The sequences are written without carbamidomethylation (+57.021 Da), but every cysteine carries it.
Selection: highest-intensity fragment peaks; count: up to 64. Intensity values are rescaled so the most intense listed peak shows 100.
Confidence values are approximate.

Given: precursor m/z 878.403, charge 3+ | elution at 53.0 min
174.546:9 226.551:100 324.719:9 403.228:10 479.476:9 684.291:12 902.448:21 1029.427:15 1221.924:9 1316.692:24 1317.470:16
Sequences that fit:
* RPDEADSSGNCQPGFIVDDGIANAK	60%
Observed mass: 2632.187 Da
Ion assignments: 403.23 = y4, 902.45 = y9, 1316.69 = y13, 684.29 = b6, 1029.43 = b10

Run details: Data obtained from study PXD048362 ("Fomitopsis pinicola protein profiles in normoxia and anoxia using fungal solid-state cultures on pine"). The sample was obtained from Fomitopsis pinicola. Enzyme used for proteolysis: trypsin. The measurements were made on Orbitrap Exploris 480.